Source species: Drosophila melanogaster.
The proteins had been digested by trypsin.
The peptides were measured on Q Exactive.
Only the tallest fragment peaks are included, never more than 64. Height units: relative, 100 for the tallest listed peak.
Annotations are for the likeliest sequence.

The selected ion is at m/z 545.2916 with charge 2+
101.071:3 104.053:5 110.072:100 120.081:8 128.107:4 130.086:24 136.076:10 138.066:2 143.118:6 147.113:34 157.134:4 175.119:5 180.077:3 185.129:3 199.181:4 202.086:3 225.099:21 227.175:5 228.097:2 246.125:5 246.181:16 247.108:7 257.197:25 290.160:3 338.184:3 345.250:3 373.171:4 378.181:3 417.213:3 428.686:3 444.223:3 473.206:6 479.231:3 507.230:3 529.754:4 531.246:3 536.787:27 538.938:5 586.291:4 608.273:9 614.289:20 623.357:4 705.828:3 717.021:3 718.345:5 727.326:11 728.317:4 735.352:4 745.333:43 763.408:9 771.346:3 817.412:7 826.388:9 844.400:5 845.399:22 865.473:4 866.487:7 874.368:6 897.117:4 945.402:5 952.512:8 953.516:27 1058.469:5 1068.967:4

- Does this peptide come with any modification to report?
  No reportable modification.

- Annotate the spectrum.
  147.113 → y1 +K
246.181 → y2 +V
345.250 → y3 +V
623.357 → y5 +FM
865.473 → y7 +LE
952.512 → y8 +S
225.099 → b2 +HS
338.184 → b3 +L
614.289 → b5 +EF
745.333 → b6 +M
373.171 → b6²⁺
844.400 → b7 +V
130.086 → y1-NH3
727.326 → b6-H2O
826.388 → b7-H2O
378.181 → internal FMV
507.230 → internal EFMV
104.053 → immonium M
110.072 → immonium H
120.081 → immonium F

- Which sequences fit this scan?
  HSLEFMVVK (prob. 99%)
Apparently also in the isolation window: QYGILLAEHEAC[Carbamidomethyl]TK/3 at m/z 544.94, with y4 479.231, y5 608.273, y7 874.368, y8 945.402